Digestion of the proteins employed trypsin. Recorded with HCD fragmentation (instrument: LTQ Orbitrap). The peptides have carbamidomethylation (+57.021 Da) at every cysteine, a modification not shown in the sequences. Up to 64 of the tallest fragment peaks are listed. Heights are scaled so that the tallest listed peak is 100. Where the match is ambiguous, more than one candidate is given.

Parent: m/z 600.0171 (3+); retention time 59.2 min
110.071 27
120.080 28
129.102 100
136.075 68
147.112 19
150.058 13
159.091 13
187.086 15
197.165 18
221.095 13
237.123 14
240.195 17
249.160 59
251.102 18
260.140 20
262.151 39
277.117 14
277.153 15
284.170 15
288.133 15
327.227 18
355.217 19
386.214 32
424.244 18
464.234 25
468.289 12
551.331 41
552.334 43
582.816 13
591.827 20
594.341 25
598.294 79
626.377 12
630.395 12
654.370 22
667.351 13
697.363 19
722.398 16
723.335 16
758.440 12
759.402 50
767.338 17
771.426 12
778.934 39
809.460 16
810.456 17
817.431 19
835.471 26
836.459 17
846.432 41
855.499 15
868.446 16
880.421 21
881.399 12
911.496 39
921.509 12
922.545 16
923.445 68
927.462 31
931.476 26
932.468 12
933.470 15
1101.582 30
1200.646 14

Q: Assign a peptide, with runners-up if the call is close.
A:
1) KILDKVGINYWLAHK [near certain]

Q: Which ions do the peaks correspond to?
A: y1 = 147.11 | y2 = 284.17 | y4 = 468.29 | y5 = 654.37 | y6 = 817.43 | y7 = 931.48 | y9 = 1101.58 | y10 = 1200.65 | y13++ = 778.93 | y14++ = 835.47 | y1-H2O = 129.10 | prec-NH3+++ = 594.34 | Imm-H = 110.07 | Imm-Y = 136.08 | Imm-W = 159.09

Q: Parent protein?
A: Alpha-lactalbumin (LALBA, P00711, Bos taurus), residues 113 to 127.

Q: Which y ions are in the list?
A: y1, y2, y4, y5, y6, y7, y9, y10, y13 and y14.

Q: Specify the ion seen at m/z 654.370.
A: You are looking at y5 at m/z 654.370, which corresponds to the last 5 residues (WLAHK), charge 1+.